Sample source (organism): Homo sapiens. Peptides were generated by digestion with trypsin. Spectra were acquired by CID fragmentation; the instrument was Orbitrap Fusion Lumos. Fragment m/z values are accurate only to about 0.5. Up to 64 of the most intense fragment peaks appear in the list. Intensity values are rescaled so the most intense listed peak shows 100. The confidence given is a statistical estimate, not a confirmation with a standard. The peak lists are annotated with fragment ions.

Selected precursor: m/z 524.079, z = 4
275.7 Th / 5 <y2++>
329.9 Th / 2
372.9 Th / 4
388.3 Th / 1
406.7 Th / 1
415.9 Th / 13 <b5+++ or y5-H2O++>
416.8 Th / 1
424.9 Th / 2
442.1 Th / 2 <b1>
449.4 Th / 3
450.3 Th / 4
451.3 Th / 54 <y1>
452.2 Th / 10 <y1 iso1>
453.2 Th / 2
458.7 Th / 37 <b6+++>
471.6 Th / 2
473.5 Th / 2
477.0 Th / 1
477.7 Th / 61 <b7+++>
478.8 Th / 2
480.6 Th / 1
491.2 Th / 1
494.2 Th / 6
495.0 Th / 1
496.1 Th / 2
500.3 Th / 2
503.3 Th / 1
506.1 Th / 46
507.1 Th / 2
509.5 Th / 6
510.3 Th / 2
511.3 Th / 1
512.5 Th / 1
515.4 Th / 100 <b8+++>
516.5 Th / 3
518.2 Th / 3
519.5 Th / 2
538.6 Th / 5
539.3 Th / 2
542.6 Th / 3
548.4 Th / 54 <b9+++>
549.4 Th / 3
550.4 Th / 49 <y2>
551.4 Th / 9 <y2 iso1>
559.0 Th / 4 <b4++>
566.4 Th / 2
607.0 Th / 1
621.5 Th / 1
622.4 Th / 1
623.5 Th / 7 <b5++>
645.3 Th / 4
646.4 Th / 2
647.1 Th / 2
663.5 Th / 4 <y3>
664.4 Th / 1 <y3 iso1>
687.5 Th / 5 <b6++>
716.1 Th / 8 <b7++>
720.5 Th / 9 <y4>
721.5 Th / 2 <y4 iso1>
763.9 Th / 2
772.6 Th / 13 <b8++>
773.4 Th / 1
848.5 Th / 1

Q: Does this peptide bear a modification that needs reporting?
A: Reportable modification: yes; a TMTpro tag on the N-terminus, a TMTpro tag on K3 and a TMTpro tag on K10.

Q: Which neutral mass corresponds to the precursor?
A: That works out to 2092.287 Da: (m/z − 1.00728) × 4.

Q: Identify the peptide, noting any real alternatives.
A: [+304.2071]-HLK[+304.2071]EEQGLVK[+304.2071] (very strong)

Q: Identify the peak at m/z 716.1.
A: m/z 716.1, ion b7++, the first 7 residues (HLKEEQG), charge 2+.

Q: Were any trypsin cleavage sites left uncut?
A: Count: 1. Location: after K3.

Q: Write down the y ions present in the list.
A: y1, y2, y3 and y4.